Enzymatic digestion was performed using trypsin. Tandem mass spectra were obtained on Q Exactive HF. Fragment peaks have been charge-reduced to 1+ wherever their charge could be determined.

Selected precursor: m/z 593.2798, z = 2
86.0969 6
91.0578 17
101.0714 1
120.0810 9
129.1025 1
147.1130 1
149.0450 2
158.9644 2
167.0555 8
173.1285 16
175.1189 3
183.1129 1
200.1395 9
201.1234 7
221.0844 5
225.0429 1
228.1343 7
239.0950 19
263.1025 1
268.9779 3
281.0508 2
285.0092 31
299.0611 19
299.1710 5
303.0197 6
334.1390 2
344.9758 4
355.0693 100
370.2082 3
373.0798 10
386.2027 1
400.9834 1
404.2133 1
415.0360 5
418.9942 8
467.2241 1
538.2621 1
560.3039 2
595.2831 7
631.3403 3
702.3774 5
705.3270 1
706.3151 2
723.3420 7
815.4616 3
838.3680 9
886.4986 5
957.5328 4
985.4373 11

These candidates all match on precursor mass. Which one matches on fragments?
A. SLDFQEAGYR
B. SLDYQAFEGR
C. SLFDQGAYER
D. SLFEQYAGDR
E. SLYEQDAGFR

C, SLFDQGAYER. Ion types: b and y; matched: 5 for A, 3 for B, 8 for C, 4 for D and 3 for E.

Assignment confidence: 0.99
Fragment matches: 86.0969 is imm(L/I), 101.0714 is imm(Q), 120.0810 is imm(F), 173.1285 is a2, 175.1189 is y1, 183.1129 is b2-H2O, 201.1234 is b2, 467.2241 is y3, 538.2621 is y4, 595.2831 is y5, 705.3270 is y6-H2O, 706.3151 is y6-NH3, 723.3420 is y6, 838.3680 is y7, 985.4373 is y8